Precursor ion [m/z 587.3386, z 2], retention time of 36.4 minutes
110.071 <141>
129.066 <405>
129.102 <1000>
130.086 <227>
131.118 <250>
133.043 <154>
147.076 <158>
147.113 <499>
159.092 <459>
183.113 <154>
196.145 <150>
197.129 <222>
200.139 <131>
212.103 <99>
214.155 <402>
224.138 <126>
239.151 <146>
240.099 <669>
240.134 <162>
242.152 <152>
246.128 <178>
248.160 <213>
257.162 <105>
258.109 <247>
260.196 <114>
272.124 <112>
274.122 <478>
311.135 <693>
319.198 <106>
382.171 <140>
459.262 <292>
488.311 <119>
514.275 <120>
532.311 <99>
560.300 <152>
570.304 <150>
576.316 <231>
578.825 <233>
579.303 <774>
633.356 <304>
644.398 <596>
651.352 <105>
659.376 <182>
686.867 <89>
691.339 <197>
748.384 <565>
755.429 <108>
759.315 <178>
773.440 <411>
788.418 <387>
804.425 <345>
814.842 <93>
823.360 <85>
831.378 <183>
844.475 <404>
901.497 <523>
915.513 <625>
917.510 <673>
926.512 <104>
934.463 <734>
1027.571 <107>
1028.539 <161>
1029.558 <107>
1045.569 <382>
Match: KQILDWAATK
Conf.: secure, 99%
Also possible: -
Precursor error: +6.2 ppm; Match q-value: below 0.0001; Protein match: Endoglin (Eng, Q63961); Position in protein: 146-155; Measured neutral mass: 1172.663 Da; Order not fixed by the main ion series: W6-A7
Peak annotations: 147.113 y1, 248.160 y2, 319.198 y3, 576.316 y5, 691.339 y6, 804.425 y7, 917.510 y8, 459.262 y8²⁺, 1045.569 y9, 257.162 b2, 926.512 b8, 1027.571 b9, 514.275 b9²⁺, 129.102 y1-H2O, 130.086 y1-NH3, 1028.539 y9-NH3, 239.151 b2-H2O, 240.134 b2-NH3, 578.825 precursor-NH3²⁺, 159.092 W immonium
Likely also present: LC(+57.02)IEVTPQSK (2+), giving 274.122 b2, 560.300 y5, 659.376 y6, 788.418 y7, 901.497 y8

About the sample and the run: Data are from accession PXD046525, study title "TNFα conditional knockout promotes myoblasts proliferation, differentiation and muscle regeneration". Species: Mus musculus. Proteins were cut into peptides with trypsin. Measured on Orbitrap Exploris 480 (HCD).